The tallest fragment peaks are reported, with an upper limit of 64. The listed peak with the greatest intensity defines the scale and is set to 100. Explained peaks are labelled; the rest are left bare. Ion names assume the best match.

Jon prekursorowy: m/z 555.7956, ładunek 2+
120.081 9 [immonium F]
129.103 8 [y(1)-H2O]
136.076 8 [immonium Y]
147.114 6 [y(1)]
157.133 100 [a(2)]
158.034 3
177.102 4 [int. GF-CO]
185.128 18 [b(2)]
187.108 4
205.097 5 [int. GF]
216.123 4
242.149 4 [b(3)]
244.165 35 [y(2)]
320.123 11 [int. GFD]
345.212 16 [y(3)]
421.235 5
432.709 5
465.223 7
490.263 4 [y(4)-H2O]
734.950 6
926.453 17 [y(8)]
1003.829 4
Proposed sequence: AIGFDVYTPK
ID confidence: high
Alternatives: none
Mods: none
Calculated monoisotopic mass: 1109.5757 Da
Precursor error: +0.8 ppm
Explained intensity: 86%
Bonds covered: 5 of 9
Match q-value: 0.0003
Protein match: 2,3-bisphosphoglycerate-independent phosphoglycerate mutase (apgM, P58814)
Organism: Pyrococcus furiosus
Neutral mass: 1109.577 Da

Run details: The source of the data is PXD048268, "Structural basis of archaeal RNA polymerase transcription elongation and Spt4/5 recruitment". Material from Pyrococcus furiosus was analysed. Sample conditions: strain: HisOnly; material: His-tag affinity eluate from cell lysate; genotype: plasmid expressing 6xHis-tag only; treatment: pulldown bait: His-tag only (control); time: 12 hours growth; medium: half-strength SME with yeast extract, peptone, pyruvate; setting: 95 °C, anaerobic. Proteolysis: trypsin. For these measurements the instrument was Q Exactive HF.